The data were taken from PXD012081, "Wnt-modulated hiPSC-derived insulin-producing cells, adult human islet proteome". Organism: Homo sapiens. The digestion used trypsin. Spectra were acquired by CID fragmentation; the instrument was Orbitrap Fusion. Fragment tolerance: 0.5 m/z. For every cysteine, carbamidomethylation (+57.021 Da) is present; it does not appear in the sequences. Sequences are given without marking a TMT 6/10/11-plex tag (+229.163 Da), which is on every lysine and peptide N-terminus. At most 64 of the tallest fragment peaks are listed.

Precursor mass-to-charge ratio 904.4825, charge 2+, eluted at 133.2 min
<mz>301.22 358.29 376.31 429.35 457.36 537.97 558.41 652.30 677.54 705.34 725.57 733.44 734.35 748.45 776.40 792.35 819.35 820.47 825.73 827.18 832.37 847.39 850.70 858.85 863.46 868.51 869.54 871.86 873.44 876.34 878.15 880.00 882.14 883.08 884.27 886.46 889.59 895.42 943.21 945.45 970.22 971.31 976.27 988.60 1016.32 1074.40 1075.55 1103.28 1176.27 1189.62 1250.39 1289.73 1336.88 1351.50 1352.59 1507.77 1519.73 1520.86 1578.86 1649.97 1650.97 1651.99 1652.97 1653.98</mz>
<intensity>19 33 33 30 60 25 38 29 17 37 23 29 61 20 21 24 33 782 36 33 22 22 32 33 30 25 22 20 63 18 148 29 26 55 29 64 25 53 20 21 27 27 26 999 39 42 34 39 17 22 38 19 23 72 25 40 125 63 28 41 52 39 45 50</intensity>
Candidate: AGVTFDPVCLSGISR - almost certain
Calculated monoisotopic mass: 1806.9501 Da
Share of listed intensity explained: 55%
From protein: Protein-glucosylgalactosylhydroxylysine glucosidase (PGGHG, Q32M88)
Location: 607-621
Stretches of unproven order: G2-V3, P7-L10, S11-R15
Ion assignments: 988.60: y9, 1351.50: y12, 1507.77: y14, 301.22: b1, 457.36: b3, 558.41: b4, 705.34: b5, 820.47: b6, 1289.73: b10, 873.44: y8-H2O, 429.35: a3, 895.42: prec-H2O²⁺, 1352.59: y12 isotope